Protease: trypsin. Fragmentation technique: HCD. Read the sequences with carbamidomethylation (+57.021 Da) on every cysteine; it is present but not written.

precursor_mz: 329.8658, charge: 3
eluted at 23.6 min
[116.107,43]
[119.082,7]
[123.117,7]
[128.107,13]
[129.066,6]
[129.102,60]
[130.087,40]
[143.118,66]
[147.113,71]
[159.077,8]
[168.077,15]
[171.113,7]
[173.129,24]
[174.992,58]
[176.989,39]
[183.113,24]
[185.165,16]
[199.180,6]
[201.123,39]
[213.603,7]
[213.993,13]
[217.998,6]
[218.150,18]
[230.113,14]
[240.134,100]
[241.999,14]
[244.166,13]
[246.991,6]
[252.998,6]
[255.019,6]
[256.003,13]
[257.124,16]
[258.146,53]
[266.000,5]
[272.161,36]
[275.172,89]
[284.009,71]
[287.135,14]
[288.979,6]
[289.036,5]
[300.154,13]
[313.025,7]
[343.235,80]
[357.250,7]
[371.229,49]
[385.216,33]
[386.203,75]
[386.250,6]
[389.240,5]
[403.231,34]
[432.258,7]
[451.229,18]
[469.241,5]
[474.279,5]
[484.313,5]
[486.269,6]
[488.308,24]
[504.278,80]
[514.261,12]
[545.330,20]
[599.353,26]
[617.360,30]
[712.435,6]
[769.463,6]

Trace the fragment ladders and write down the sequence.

The precursor's neutral mass is 986.576 Da, given m/z 329.8658 and charge 3+.

Stepping through the y ions from the C-terminus, beginning from water plus a proton (19.018):
y1 147.113: +128.095 = K
y2 218.150: +71.037 = A
y3 275.172: +57.022 = G
y4 403.231: +128.059 = Q
y5 504.278: +101.047 = T
y6 617.360: +113.082 = L/I
Delta (MH+ - last y): 370.22 = a gap that this step does not resolve

b series, read from the N-terminus, starting from a proton (1.007):
b2 201.123: +200.116 = perhaps L/I + S, or T + V (order unknown)
b3 258.146: +57.023 = G
b4 371.229: +113.083 = L/I
b5 484.313: +113.084 = L/I

That gives [gap 200.116]GLLTQGAK; these steps do not settle the rest. Each L may be isoleucine.

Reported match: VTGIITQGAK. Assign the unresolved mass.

200.116 Da is VT, whose residues add up to 200.116.
Calculated mass 986.576 Da; observed 986.576 Da.

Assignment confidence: 99%
Assignments:
* 240.134 = b3-H2O
* 275.172 = y3
* 504.278 = y5
* 343.235 = a4
* 386.203 = y4-NH3
* 147.113 = y1
* 143.118 = internal-GI-CO
* 129.102 = y1-H2O
* 258.146 = b3
* 371.229 = b4
* 130.087 = y1-NH3
* 201.123 = b2
* 272.161 = internal-TGI
* 403.231 = y4
* 617.360 = y6
* 599.353 = y6-H2O
* 183.113 = b2-H2O
* 173.129 = a2
* 218.150 = y2
* 257.124 = internal-QGA
* 230.113 = internal-TQ
* 287.135 = internal-TQG
* 159.077 = internal-TG
* 171.113 = internal-GI
* 486.269 = y5-H2O
* 129.066 = internal-GA
* 712.435 = y7-H2O
* 769.463 = y8-H2O
* 484.313 = b5